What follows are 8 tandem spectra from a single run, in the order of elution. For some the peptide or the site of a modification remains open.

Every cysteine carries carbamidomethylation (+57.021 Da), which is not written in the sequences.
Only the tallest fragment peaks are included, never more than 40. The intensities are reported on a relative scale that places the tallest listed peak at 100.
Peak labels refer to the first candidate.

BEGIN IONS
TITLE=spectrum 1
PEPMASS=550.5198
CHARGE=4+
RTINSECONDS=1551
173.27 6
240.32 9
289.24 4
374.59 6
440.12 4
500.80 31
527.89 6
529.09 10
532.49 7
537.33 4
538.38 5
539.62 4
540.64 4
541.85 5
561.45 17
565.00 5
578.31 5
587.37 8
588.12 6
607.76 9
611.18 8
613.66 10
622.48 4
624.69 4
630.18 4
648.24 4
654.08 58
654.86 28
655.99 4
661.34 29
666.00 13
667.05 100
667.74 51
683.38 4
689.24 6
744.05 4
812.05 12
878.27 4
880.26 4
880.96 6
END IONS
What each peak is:
173.27: a2
240.32: y2
289.24: y5++
440.12: y4
561.45: y11++
587.37: b16+++
607.76: y17-H2O+++
613.66: y17+++
654.08: b18+++
661.34: y18-H2O+++ or y18-NH3+++
667.05: y18+++
812.05: b15++
Proposed sequence: SICEQVSHHPPAAAHHAESK(+6.02)
How sure: 99%
Close rivals: -
Formula: C86[13C]6H141N31O30S

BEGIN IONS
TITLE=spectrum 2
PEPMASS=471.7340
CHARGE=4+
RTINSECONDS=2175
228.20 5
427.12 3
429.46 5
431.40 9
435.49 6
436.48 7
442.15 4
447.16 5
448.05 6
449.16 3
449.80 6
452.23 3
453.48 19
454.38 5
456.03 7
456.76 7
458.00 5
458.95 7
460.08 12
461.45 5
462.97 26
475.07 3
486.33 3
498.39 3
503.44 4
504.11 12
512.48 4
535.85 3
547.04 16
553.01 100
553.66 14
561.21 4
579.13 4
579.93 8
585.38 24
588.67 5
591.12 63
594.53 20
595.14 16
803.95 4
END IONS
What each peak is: nothing assigned
Proposed sequence: no confident match

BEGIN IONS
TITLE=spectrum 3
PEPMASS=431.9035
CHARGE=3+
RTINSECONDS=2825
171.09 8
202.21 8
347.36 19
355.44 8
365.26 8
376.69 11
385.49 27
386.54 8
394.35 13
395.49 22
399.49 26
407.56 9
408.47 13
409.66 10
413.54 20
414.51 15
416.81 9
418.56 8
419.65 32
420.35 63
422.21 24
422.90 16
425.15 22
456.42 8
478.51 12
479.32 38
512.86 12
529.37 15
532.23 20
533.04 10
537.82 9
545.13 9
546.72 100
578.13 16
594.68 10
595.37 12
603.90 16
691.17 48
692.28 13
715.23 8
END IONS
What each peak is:
202.21: b2
347.36: y3-H2O
365.26: y3
408.47: b7++
422.21: b4-H2O
456.42: b8-H2O++
479.32: y4
512.86: b9-H2O++
546.72: y9++
603.90: y10++
Proposed sequence: SNTHEFVNLVK(+6.02)
How sure: 98%
Close rivals: -
Formula: C51[13C]6H90N16O18

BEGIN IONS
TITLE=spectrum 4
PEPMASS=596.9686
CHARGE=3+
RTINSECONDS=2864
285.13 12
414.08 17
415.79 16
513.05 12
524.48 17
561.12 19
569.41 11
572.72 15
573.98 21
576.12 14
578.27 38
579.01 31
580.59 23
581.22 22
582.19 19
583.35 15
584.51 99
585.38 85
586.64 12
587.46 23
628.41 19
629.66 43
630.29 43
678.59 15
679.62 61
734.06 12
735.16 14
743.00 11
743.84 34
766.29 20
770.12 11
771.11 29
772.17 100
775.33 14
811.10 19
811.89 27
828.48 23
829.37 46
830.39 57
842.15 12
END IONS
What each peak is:
285.13: b3-H2O
414.08: b4-NH3
415.79: y7++
581.22: y10++
630.29: y11++
679.62: y12++
743.84: y13++
772.17: y14++ or b7-NH3
775.33: b14++
829.37: y15++
830.39: y7
Proposed sequence: MNGQVVCAVPHNLESK(+6.02)
How sure: 99%
Close rivals: -
Formula: C68[13C]6H123N23O24S2

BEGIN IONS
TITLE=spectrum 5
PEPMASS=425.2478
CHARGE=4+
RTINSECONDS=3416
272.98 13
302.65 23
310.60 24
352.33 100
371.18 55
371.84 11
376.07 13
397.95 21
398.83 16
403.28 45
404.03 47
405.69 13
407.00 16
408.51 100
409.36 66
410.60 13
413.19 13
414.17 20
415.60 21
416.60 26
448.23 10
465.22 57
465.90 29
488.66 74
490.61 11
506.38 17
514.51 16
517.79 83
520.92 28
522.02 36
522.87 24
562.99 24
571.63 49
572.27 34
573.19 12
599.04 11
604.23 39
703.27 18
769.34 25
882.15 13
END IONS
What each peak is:
272.98: y8+++
302.65: y6++
310.60: y9+++
352.33: y7++
405.69: y12+++
408.51: y8++
448.23: y4
465.22: y9++
488.66: y14+++
517.79: y15+++
522.02: y10++
599.04: b5 or y12-H2O++
604.23: y6
703.27: y7
769.34: b7
Proposed sequence: FSDK(+6.02)DGLLIVGVHSAK(+6.02)
How sure: 99%
Close rivals: -
Formula: C64[13C]12H124N20O23

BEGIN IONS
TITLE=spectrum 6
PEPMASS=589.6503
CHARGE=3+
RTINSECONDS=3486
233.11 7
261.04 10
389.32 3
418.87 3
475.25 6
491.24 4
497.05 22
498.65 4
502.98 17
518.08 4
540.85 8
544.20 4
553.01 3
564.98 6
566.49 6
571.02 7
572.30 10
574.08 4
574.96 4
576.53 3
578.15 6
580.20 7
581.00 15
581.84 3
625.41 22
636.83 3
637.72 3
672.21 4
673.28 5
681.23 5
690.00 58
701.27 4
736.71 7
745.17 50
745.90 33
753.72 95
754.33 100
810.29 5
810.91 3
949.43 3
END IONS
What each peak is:
233.11: a2
261.04: b2
389.32: b3
475.25: y7++
497.05: y12-H2O+++
502.98: y12+++
518.08: b4
625.41: y10++
673.28: y5
690.00: y11++
701.27: b6-H2O
754.33: y12++
810.29: y13++
949.43: y7
Proposed sequence: FLQESNVLYQHNLR(+6.02)
How sure: 99%
Close rivals: -
Formula: C73[13C]6H121N23O23

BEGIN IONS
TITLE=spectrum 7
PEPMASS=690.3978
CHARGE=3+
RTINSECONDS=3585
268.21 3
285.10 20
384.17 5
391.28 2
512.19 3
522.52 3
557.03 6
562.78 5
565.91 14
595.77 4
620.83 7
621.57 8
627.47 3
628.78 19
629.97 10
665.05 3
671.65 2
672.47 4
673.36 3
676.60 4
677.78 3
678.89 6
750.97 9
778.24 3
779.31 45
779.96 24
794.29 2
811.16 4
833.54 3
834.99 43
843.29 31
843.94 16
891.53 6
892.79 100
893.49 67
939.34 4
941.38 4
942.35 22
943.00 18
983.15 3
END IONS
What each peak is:
285.10: b3
384.17: b4
391.28: y3
512.19: b5
565.91: y10++
627.47: y5
628.78: y17+++
672.47: b13++
750.97: y13++
779.31: y14++
794.29: b8-NH3
843.29: y15++
892.79: y16++
939.34: b9
942.35: y17++
Proposed sequence: NAVVQGLEQPHGLVVHPLR(+6.02)
How sure: 99%
Close rivals: -
Formula: C86[13C]6H151N29O25

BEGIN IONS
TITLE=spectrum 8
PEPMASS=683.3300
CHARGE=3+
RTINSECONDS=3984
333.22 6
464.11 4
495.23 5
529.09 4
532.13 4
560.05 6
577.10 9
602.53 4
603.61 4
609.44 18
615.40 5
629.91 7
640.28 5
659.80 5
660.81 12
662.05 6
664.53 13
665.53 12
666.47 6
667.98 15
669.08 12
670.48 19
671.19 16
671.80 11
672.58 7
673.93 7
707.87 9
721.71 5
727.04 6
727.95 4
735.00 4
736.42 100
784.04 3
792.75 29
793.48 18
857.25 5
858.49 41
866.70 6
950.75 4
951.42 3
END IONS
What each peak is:
333.22: b3
464.11: b4
577.10: b5
664.53: y11++
707.87: y12++
736.42: y13++
792.75: y14++
858.49: y15++
Proposed sequence: FGQMLGSNMTEFHSQISK(+6.02)
How sure: 90%
Close rivals: -
Formula: C82[13C]6H136N24O28S2

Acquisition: Species of origin: Mus musculus. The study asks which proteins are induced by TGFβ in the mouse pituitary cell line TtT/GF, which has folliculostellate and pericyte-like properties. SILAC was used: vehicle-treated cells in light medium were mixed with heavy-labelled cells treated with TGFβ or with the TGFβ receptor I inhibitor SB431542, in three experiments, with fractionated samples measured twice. The sample: strain: TtT/GF; material: cultured cells; silac mix: vehicle (light) and SB431542 TGFβ receptor I inhibitor (heavy); fraction: fraction 14. Protein digestion was performed with trypsin. Spectra from LTQ Orbitrap. MS2 resolution: low (0.5 m/z tolerance).